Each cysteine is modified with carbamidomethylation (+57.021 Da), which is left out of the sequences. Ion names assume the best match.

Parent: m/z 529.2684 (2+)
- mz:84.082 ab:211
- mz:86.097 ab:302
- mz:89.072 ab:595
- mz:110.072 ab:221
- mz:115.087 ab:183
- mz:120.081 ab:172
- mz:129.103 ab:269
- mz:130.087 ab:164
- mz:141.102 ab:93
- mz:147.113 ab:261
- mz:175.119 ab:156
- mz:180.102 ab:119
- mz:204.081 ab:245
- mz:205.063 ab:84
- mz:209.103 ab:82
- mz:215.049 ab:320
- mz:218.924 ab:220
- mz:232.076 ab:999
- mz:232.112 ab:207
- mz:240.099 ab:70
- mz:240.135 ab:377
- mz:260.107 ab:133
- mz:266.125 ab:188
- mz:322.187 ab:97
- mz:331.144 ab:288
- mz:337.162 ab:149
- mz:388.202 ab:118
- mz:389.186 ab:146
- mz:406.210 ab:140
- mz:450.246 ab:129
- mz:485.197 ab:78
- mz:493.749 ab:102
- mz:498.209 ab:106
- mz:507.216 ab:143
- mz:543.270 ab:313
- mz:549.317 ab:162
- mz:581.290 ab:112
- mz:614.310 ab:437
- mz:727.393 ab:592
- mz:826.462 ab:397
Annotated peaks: b2+ 232.076, y6+ 727.393, y5+ 614.310, y7+ 826.462, y4+ 543.270, immonium L/I 86.097, b3+ 331.144, y1-H2O+ 129.103, y1+ 147.113, a2+ 204.081, immonium H 110.072, immonium K-NH3 84.082, internal CV-CO 232.112, internal HQ 266.125, y1-NH3+ 130.087, internal AHQ 337.162, y3-NH3+ 389.186, y3+ 406.210, internal CV 260.107, internal LAHQ 450.246, y3-H2O+ 388.202, y8++ 493.749, internal LAH 322.187, internal AH 209.103
Call: ACVLAHQMK
Confidence: firm
Lower-ranked matches: none found
Modified residues: only the fixed ones
Molecular formula: C44H76N14O12S2
Calculated monoisotopic mass: 1056.5209 Da
Precursor mass error: +1.3 ppm
Cleavages seen: 7 of 8
Protein: dihydropyrimidinase (CRMP, D3YE81)

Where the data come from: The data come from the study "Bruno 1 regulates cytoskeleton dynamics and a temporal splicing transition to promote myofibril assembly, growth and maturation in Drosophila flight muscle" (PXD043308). Sample: Drosophila melanogaster. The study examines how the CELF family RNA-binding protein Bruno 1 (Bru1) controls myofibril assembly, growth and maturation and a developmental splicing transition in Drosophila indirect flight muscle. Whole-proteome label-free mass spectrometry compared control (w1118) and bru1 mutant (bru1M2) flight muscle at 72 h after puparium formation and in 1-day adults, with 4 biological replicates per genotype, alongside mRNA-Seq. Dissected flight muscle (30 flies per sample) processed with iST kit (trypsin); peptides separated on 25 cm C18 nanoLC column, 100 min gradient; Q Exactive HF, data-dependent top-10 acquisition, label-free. Experimental condition: material: flight muscle. Digest: trypsin. For these measurements the instrument was Q Exactive HF and fragmentation was done by HCD.